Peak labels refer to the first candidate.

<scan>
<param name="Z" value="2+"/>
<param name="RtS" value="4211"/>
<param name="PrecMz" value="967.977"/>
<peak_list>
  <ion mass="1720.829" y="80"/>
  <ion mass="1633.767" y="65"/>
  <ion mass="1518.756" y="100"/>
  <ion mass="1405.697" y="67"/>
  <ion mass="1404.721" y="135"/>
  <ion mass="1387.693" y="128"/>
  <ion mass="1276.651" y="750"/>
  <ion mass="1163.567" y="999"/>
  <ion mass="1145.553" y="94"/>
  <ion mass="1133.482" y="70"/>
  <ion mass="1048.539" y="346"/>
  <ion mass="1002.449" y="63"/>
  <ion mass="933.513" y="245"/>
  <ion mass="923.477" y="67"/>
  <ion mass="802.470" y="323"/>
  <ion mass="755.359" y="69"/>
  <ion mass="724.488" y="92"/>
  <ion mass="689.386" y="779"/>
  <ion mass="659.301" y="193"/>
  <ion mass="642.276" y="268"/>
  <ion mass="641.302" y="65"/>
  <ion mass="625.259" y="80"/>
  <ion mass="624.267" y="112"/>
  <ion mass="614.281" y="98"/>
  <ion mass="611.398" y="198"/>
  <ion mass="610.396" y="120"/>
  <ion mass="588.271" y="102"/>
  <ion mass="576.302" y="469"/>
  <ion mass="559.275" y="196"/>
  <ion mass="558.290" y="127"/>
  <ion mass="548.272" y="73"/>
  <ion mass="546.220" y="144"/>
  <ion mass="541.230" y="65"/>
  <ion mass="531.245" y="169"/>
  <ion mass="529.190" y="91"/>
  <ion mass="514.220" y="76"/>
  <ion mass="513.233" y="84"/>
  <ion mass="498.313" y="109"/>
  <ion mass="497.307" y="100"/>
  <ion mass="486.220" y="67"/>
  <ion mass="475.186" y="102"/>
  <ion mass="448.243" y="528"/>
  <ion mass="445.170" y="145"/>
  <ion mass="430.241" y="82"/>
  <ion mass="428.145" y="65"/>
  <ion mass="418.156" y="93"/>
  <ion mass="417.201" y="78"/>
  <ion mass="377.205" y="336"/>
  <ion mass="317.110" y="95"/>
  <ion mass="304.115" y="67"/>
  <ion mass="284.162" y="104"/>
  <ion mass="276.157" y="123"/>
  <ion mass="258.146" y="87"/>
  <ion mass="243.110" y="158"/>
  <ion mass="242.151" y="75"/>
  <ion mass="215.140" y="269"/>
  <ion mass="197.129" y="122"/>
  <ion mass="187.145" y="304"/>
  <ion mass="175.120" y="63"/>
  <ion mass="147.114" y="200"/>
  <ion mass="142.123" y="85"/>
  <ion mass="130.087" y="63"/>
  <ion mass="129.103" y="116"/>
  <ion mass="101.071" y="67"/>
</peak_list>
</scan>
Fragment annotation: 147.114 is y1 +K, 276.157 is y2 +E, 377.205 is y3 +T, 448.243 is y4 +A, 576.302 is y5 +Q, 689.386 is y6 +L, 802.470 is y7 +I, 933.513 is y8 +M, 1048.539 is y9 +D, 1163.567 is y10 +D, 1276.651 is y11 +L, 1404.721 is y12 +Q, 1518.756 is y13 +N, 1720.829 is y15 +SD, 215.140 is b2 +IT, 417.201 is b4 +SD, 531.245 is b5 +N, 659.301 is b6 +Q, 1002.449 is b9 +LDD, 1133.482 is b10 +M, 129.103 is y1-H2O, 130.087 is y1-NH3, 258.146 is y2-H2O, 558.290 is y5-H2O, 559.275 is y5-NH3, 1145.553 is y10-H2O, 1387.693 is y12-NH3, 197.129 is b2-H2O, 284.162 is b3-H2O, 513.233 is b5-H2O, 514.220 is b5-NH3, 642.276 is b6-NH3, 755.359 is b7-NH3, 187.145 is a2, 242.151 is int QL, 243.110 is int NQ, 304.115 is int TSD, 317.110 is int SDN, 418.156 is int TSDN, 445.170 is int SDNQ, 475.186 is int LDDM, 101.071 is immonium Q
Sequences that fit:
- ITSDNQLDDMILQATEK	99%
Molecular formula: C80H135N21O32S; Calculated monoisotopic mass: 1933.9303 Da; Matched intensity: 82%; Cleavages seen: 14 of 16; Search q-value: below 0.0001; Source protein: Large ribosomal subunit protein mL50 (MRPL13, Q02204); Residues: 123-139; Taxon: Saccharomyces cerevisiae

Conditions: Sample origin: Saccharomyces cerevisiae. Recorded for this sample: material: mitochondria; genotype: fmp40 deletion; method: Orbitrap Exploris 480, DDA positive mode. The enzyme used for digestion was trypsin. Dissociation method: HCD.